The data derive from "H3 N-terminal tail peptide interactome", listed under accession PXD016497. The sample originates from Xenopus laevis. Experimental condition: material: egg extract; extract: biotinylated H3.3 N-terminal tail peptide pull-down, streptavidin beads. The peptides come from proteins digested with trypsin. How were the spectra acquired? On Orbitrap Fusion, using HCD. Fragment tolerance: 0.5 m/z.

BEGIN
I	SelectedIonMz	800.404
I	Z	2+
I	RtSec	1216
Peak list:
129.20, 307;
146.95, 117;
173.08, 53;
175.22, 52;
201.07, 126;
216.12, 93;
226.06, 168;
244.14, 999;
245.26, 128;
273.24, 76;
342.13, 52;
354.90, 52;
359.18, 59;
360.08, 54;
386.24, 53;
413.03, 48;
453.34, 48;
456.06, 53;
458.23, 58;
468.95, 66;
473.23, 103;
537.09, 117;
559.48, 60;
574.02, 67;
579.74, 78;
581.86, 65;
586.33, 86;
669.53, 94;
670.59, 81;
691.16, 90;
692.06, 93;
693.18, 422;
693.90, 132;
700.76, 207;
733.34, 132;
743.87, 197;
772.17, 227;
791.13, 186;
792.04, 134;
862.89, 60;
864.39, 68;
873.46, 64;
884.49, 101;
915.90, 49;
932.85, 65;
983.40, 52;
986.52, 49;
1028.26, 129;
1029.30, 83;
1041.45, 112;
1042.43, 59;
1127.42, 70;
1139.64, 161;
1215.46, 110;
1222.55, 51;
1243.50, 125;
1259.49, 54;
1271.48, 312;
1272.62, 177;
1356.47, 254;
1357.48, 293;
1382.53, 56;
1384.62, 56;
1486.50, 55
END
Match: ISQGSSGSYFVKDPK
Confidence: 0.99
Modifications: none | Bond coverage: 11 of 14 | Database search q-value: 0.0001 | Order not shown by the fragments: S6-G7, S8-Y9, V11-K12
Assignments: y1 at 146.95; y2 at 244.14; y3 at 359.18; y5 at 586.33; y6 at 733.34; y8 at 983.40; y10 at 1127.42; y12 at 1271.48; y13²⁺ at 700.76; y14 at 1486.50; y14²⁺ at 743.87; b2 at 201.07; b4 at 386.24; b5 at 473.23; b13 at 1356.47; y1-H2O at 129.20; y2-H2O at 226.06; y3-NH3 at 342.13; y13-NH3 at 1382.53; b5-NH3 at 456.06; a2 at 173.08; a10 at 986.52; precursor-H2O²⁺ at 791.13; y12+i at 1272.62